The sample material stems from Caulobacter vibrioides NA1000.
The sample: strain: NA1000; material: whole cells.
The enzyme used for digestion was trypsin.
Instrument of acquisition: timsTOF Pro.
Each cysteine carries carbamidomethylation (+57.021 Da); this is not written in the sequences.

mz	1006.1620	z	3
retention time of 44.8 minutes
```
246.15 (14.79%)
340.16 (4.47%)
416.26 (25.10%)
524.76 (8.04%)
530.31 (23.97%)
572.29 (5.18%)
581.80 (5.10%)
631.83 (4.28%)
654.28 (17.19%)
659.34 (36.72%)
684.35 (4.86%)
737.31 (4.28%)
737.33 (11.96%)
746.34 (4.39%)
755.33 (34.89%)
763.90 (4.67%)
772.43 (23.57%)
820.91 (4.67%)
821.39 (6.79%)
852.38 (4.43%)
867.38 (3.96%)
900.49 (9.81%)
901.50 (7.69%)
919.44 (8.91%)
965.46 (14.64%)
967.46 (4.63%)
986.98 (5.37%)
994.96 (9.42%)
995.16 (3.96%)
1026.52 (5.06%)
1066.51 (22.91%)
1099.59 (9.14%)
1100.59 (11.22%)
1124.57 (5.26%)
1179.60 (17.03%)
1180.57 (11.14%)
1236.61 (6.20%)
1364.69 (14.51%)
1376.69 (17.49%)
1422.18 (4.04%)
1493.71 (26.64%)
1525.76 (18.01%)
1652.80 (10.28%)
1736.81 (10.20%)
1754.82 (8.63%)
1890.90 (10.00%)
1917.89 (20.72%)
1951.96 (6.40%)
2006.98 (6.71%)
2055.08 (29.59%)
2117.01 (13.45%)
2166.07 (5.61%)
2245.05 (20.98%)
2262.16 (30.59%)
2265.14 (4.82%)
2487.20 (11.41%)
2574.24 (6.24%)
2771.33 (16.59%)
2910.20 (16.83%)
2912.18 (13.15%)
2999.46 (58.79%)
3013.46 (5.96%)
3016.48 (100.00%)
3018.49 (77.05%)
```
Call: THTQDATPLTLGQEFGGYAQQIENGIAR, 0.99
Monoisotopic mass: 3015.4686 Da | Error: -1.5 ppm | Protein: Fumarate hydratase class II (fumC, Q9A6I5) | Protein positions: 187-214 | Taxon: Caulobacter vibrioides | Residues the ladder does not order: T1-T3, Q4-A6, G25-I26, A27-R28
Assignments: precursor 3016.48; y6 659.34; b7 755.33; y21 2262.16; b14 1493.71; y4 416.26; y5 530.31; y7 772.43; b10 1066.51; b21 2245.05; b18 1917.89; y13 1376.69; b6 654.28; b11 1179.60; b26 2771.33; y2 246.15; b9 965.46; b13 1364.69; b20 2117.01; b7-H2O 737.33; b23 2487.20; y10 isotope 1100.59; y15 1652.80; b17-H2O 1736.81; y8 900.49; b19^2+ 994.96; y10 1099.59; y17^2+ 919.44; b17 1754.82; b10-H2O^2+ 524.76; b12 1236.61; b11-NH3^2+ 581.80; y19^2+ 1026.52; b15^2+ 820.91; y18-NH3^2+ 967.46; b3 340.16; b8 852.38; y11^2+ 631.83